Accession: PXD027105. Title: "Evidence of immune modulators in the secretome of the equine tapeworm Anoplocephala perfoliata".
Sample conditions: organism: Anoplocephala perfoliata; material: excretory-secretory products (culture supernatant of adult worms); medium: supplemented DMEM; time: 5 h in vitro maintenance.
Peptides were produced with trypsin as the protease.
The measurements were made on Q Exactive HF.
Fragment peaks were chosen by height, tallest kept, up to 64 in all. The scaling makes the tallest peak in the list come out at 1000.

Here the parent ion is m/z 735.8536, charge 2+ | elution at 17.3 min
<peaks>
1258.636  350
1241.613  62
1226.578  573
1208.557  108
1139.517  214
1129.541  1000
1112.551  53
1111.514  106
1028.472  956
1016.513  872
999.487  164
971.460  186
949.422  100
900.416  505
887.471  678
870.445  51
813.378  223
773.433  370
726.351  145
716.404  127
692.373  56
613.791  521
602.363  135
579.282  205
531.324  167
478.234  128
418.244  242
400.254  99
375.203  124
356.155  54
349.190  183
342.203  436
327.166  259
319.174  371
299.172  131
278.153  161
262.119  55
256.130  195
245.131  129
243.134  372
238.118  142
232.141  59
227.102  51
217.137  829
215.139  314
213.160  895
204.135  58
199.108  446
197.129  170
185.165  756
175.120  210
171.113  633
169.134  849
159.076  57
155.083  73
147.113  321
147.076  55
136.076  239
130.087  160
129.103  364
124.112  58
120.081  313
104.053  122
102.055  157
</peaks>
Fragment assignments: 147.113 is y1 +K | 278.153 is y2 +M | 349.190 is y3 +A | 478.234 is y4 +E | 579.282 is y5 +T | 726.351 is y6 +F | 813.378 is y7 +S | 900.416 is y8 +S | 971.460 is y9 +A | 1028.472 is y10 +G | 1226.578 is y12 +PT | 613.791 is y12++ | 245.131 is b2 +IM | 129.103 is y1-H2O | 130.087 is y1-NH3 | 1111.514 is y11-H2O | 1208.557 is y12-H2O | 217.137 is a2 | 238.118 is internal PTG-H2O | 256.130 is internal PTG | 327.166 is internal PTGA | 102.055 is immonium E | 104.053 is immonium M | 120.081 is immonium F
ID: IMPTGASSFTEAMK [0.99]
Chemical formula: C63H103N15O21S2
Precursor error: +2.2 ppm
Share of listed intensity explained: 38%
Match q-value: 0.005
Measured neutral mass: 1469.693 Da
Cleavage: one end was not made by the enzyme